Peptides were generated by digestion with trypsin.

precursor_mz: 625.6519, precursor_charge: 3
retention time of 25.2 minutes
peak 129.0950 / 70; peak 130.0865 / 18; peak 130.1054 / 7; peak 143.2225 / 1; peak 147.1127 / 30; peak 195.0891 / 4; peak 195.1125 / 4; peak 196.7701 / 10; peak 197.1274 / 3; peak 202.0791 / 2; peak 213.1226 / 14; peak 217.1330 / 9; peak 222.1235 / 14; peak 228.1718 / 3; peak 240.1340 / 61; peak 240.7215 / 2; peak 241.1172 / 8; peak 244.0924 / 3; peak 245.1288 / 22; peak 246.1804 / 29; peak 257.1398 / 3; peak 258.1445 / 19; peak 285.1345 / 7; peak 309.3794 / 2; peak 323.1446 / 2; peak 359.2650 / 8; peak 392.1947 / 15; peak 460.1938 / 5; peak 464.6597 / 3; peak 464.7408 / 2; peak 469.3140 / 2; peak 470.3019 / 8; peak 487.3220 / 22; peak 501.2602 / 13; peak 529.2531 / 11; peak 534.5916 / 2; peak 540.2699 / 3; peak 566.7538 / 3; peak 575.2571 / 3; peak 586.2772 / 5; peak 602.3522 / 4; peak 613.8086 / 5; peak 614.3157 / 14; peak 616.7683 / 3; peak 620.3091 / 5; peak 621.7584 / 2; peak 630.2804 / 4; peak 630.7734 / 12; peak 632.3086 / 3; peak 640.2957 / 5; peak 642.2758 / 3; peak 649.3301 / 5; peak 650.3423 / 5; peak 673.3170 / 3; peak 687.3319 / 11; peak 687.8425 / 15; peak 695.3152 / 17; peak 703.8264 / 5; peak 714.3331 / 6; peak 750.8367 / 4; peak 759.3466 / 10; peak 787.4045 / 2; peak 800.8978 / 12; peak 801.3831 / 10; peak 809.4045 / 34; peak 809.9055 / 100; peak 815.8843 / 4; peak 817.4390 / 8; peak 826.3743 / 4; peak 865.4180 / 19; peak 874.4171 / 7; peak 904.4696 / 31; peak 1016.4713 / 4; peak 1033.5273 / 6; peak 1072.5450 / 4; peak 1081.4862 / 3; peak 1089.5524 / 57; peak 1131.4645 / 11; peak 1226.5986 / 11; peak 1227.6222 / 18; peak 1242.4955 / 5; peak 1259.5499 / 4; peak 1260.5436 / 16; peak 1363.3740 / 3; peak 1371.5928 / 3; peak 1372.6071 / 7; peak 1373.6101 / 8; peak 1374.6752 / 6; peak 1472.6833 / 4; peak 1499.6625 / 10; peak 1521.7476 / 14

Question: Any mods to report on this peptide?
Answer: Nope.

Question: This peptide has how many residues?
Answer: The peptide has 16 residues.

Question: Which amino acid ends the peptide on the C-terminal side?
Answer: The residue is lysine (K).

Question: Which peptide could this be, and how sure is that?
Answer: KEPFFHGQSNTDQLVK
Reliability: 0.99
Alternative assignments: -

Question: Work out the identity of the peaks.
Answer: y1 at 147.1127, y2 at 246.1804, y3 at 359.2650, y4 at 487.3220, y5 at 602.3522, y7 at 817.4390, y8 at 904.4696, y10 at 1089.5524, y11 at 1226.5986, y11++ at 613.8086, y14++ at 809.4045, b2 at 258.1445, b5 at 649.3301, y1-NH3 at 130.0865, y2-H2O at 228.1718, y4-H2O at 469.3140, y4-NH3 at 470.3019, y14-NH3++ at 800.8978, y15-NH3++ at 865.4180, b2-H2O at 240.1340, b2-NH3 at 241.1172, b5-NH3 at 632.3086, b12-NH3 at 1371.5928, b13-NH3 at 1499.6625, int(HG) at 195.0891, int(PF-CO) at 217.1330, int(DQ) at 244.0924, int(PF) at 245.1288, int(FH-CO) at 257.1398, int(FH) at 285.1345, int(HGQ) at 323.1446, int(PFF) at 392.1947, int(PFFH) at 529.2531, int(PFFHG) at 586.2772, int(PFFHGQ) at 714.3331